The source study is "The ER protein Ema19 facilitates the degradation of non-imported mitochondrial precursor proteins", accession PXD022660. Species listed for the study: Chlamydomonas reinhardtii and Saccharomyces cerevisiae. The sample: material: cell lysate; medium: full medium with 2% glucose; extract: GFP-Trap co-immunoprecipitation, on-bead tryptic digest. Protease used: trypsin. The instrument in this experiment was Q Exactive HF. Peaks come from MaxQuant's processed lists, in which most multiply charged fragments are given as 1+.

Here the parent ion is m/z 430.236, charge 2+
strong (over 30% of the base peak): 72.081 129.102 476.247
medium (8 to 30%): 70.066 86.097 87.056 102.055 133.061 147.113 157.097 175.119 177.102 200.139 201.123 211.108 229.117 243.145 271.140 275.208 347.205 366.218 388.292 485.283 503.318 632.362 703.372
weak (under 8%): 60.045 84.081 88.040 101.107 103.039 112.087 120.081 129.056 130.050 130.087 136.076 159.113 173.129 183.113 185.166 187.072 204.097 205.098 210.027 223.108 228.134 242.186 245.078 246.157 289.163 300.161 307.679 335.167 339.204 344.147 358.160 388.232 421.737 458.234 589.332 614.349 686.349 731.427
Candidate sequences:
1. GVNLETAR: 95%
2. GVNLSGGQK: 5%
PTMs: none
Theoretical neutral mass: 858.4559 Da
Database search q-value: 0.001
Organism: Saccharomyces cerevisiae
Termini: one end was not made by the enzyme
Order taken from the database: G1-V2
What each peak is under the best match: 72.081 [imm(V)]; 86.097 [imm(L/I)]; 87.056 [imm(N)]; 102.055 [imm(E)]; 112.087 [imm(R-NH3)]; 129.102 [a2]; 157.097 [b2]; 175.119 [y1]; 200.139 [int. NL-CO]; 228.134 [int. NL]; 243.145 [a3]; 246.157 [y2]; 271.140 [b3]; 347.205 [y3]; 366.218 [b4-H2O]; 458.234 [y4-H2O]; 476.247 [y4]; 589.332 [y5]; 686.349 [y6-NH3]; 703.372 [y6]